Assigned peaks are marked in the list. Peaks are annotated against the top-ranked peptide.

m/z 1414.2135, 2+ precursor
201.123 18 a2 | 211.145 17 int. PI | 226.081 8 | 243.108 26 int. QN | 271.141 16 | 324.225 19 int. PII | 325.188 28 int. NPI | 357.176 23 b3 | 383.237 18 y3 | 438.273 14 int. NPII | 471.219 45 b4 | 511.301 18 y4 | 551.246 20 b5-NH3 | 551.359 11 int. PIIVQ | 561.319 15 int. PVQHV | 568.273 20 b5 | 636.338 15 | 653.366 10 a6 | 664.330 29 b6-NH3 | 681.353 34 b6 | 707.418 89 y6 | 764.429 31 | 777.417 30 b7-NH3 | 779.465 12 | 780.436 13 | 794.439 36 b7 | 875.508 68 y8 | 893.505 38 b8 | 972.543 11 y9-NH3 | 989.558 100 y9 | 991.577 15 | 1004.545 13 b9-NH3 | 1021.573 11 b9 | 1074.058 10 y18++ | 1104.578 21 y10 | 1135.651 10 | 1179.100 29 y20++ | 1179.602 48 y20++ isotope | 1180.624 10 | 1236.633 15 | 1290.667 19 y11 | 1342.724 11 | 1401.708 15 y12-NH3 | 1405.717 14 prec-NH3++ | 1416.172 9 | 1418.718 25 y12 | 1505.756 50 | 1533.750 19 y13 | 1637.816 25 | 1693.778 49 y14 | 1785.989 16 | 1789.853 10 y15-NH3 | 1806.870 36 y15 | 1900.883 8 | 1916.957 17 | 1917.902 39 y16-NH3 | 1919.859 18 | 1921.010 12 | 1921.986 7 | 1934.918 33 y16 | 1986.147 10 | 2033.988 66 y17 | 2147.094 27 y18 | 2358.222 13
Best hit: DLQNPIIVQLC[+57.0215]DQWDNPAPVQHVK
Confidence: 99%
Modified residues: carbamidomethylation on C11 | Calculated monoisotopic mass: 2826.4123 Da | Error: +0.1 ppm | Intensity explained: 78% | Measured neutral mass: 2826.412 Da

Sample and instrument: The specimen is from Homo sapiens. The sample: strain: LoVo. Enzyme used for proteolysis: trypsin. For these spectra the fragmentation method was HCD.